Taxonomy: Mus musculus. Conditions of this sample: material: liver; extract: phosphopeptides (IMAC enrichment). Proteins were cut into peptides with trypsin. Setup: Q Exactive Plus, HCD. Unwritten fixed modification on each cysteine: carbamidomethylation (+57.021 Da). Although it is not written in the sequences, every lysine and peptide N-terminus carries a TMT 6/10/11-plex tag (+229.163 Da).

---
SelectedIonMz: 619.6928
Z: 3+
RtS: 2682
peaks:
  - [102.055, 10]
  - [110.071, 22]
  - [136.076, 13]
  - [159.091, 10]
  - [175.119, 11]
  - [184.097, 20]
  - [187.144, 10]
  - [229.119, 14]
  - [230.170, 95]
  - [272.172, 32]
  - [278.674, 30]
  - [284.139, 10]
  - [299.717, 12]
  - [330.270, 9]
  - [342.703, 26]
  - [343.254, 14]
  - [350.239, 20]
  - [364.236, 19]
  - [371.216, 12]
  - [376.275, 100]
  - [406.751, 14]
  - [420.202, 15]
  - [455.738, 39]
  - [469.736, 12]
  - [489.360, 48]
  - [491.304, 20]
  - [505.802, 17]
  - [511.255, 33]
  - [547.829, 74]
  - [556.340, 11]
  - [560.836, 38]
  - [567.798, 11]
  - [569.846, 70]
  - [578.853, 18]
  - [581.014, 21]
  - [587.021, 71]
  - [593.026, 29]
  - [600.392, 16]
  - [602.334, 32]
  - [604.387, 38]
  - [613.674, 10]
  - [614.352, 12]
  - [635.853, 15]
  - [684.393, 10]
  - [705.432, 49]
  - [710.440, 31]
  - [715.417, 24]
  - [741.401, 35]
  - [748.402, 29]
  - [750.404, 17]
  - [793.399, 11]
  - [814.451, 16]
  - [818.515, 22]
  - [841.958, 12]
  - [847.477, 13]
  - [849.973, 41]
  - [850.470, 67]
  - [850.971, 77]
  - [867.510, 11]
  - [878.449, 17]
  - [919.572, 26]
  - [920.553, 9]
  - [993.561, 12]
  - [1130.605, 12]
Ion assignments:
| m/z | ion |
|---|---|
| 376.275 | y1 |
| 491.304 | y2 |
| 748.402 | y4 |
| 847.477 | y5 |
| 1130.605 | y7 |
| 343.254 | b1 |
| 299.717 | b3^2 |
| 364.236 | b4^2 |
| 505.802 | b6^2 |
| 741.401 | b10^2 |
| 602.334 | y3-NH3 |
| 710.440 | b4-NH3 |
| 993.561 | b6-NH3 |
| 102.055 | Imm-E |
| 159.091 | Imm-W |
| 230.170 | whole tag |
Candidate: IVREPWVEQDK
Certainty: 99%
Modifications: only the fixed ones | Molecular formula: C79[13C]8H139N19[15N]2O23 | Monoisotopic mass: 1856.0562 Da | Precursor error: +0.2 ppm | Intensity explained: 27% | Source protein: 4-hydroxyphenylpyruvate dioxygenase (Hpd, P49429) | Measured neutral mass: 1856.057 Da